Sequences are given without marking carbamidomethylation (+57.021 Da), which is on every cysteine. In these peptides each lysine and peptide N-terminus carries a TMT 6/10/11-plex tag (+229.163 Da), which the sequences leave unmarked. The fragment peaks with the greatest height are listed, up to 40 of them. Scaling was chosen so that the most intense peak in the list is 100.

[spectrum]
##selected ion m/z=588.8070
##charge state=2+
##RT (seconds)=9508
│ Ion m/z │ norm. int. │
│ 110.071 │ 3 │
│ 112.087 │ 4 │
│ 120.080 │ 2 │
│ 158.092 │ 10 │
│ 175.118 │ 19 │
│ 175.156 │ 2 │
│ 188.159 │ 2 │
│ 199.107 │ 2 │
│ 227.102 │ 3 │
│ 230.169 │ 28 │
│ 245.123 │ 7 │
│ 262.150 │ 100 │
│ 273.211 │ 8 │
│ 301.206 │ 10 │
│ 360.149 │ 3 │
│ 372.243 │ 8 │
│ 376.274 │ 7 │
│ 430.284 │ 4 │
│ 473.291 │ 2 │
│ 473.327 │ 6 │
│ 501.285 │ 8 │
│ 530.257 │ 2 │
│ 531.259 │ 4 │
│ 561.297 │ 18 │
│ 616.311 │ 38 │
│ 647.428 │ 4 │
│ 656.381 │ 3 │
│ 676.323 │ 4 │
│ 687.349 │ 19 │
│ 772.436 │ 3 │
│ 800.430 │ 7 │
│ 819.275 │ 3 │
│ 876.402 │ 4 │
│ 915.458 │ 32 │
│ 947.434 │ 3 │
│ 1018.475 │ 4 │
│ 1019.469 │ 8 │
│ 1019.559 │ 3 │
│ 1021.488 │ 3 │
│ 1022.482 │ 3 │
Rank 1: AAEDALDSR
Conf.: 99%
Other contenders: nothing close
Calculated mass: 1175.5985 Da; Precursor error: +0.8 ppm; Explained intensity: 82%; Backbone bonds with an ion: 8 of 8; Organism: Chlamydomonas reinhardtii
Matched peaks: 112.087 imm. R-NH3 | 158.092 y1-NH3 | 175.118 y1 | 230.169 whole tag | 245.123 y2-NH3 | 262.150 y2 | 273.211 a1 | 301.206 b1 | 360.149 y3-NH3 | 372.243 b2 | 473.291 a3 | 501.285 b3 | 561.297 y5 | 616.311 b4 | 676.323 y6 | 687.349 b5 | 772.436 a6 | 800.430 b6 | 876.402 y8 | 915.458 b7

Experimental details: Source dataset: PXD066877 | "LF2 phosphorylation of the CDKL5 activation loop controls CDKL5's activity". Material from Chlamydomonas reinhardtii was analysed. Sample conditions: method: TMT 6-plex, Q Exactive Plus. Protease for the digest: trypsin. Ions fragmented via HCD.